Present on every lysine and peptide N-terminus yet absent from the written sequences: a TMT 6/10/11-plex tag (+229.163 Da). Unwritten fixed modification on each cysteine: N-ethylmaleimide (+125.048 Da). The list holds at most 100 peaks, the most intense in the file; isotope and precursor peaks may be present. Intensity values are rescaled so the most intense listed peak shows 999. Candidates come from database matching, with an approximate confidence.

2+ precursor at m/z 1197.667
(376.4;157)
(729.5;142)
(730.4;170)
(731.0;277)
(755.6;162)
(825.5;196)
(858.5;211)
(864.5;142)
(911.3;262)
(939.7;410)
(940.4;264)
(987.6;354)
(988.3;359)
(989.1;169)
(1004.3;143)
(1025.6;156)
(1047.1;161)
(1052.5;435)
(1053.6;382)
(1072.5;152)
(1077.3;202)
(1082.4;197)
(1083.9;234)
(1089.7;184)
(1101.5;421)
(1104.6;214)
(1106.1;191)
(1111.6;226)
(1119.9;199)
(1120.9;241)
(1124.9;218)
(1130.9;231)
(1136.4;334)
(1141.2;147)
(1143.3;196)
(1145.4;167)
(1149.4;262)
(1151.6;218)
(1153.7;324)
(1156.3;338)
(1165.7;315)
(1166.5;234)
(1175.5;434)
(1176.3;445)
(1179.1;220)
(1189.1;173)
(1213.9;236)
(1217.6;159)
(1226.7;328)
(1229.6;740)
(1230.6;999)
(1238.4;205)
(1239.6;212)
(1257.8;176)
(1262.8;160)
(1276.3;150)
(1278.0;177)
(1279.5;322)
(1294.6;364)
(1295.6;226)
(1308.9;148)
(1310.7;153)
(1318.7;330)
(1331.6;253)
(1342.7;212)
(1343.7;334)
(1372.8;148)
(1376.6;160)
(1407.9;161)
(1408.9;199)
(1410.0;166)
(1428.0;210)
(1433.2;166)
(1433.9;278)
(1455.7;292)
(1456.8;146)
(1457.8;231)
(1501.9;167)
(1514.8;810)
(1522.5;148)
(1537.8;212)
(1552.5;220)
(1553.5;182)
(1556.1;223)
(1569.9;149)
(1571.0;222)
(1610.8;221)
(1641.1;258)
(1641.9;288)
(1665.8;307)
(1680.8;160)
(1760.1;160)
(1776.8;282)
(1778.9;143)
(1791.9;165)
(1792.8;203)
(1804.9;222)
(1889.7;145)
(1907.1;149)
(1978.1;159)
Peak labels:
| m/z | ion |
|---|---|
| 1229.6 | b8 |
| 1052.5 | y7 |
| 939.7 | y6 |
| 1294.6 | y9 |
| 987.6 | b6 |
| 1165.7 | y8 |
| 1455.7 | b10 |
| 1166.5 | y8 M+1 |
| 1295.6 | y9 M+1 |
| 1342.7 | b9 |
| 858.5 | b5 |
| 1792.8 | y13 |
| 1082.4 | b7-H2O |
| 825.5 | y5 |
| 730.4 | b4 |
| 1407.9 | y10 |
| 376.4 | y1 |
| 1072.5 | a7 |
| 1569.9 | b11 |
| 1456.8 | b10 M+1 |
Ranked matches:
1. MQLQQELELLNAYQSK [0.99]
Modified residues: only the fixed ones
Backbone bonds with an ion: 10 of 15
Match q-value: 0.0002
Protein match: Serine/threonine-protein kinase TAO1 (Taok1, Q5F2E8)

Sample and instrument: Organism of origin: Mus musculus. The digest was prepared with trypsin. Fragmentation: CID; instrument: LTQ Orbitrap Velos. Fragment m/z values are accurate only to about 0.5.